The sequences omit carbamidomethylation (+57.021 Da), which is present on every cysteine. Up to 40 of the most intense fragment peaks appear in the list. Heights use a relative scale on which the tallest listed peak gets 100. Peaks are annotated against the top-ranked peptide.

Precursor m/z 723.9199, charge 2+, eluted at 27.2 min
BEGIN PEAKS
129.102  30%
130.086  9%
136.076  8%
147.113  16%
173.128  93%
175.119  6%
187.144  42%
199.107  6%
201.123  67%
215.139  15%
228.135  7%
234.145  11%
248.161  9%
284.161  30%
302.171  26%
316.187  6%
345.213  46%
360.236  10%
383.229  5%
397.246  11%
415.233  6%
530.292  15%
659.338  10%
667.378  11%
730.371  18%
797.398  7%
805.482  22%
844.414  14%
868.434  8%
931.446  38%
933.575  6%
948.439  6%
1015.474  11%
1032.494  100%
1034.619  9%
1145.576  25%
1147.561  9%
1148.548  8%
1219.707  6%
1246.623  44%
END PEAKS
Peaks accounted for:
147.113 y1 +K
234.145 y2 +S
805.482 y7
933.575 y8 +K
1034.619 y9 +T
1219.707 y11 +GQ
667.378 y12^2 +N
228.135 b2 +IN
129.102 y1-18
130.086 y1-17
Candidate sequences:
1. INGQTKPITFLSK (prob. 90%)
Mods: none | Intensity explained: 15% | Cleavages seen: 7 of 12 | Source protein: Peptidase E (Fjoh_1772, A5FJ09)

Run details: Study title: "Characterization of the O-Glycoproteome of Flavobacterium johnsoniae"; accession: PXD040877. Sample origin: Flavobacterium johnsoniae UW101. The digesting enzyme was trypsin. Which instrument? Orbitrap Fusion Lumos.